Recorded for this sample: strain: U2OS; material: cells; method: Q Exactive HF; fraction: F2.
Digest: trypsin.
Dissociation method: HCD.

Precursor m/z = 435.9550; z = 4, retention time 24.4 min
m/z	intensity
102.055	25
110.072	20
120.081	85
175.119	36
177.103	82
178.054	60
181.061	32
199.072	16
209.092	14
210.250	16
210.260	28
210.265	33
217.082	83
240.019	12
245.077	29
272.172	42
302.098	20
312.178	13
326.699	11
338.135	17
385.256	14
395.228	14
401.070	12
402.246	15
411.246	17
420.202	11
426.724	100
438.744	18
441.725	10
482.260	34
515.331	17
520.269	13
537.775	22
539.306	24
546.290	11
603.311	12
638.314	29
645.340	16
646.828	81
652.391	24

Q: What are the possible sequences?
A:
1. DEGFSNQSSHLQVHR, 0.90

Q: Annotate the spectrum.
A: 175.119 y1 | 312.178 y2 | 411.246 y3 | 539.306 y4 | 652.391 y5 | 326.699 y5^2 | 395.228 y6^2 | 438.744 y7^2 | 482.260 y8^2 | 546.290 y9^2 | 603.311 y10^2 | 646.828 y11^2 | 245.077 b2 | 302.098 b3 | 537.775 y9-NH3^2 | 638.314 y11-NH3^2 | 217.082 a2 | 102.055 imm. E | 110.072 imm. H | 120.081 imm. F

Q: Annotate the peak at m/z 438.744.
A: The ion y7^2 gives the peak at m/z 438.744; it corresponds to the last 7 residues (SHLQVHR), charge 2+.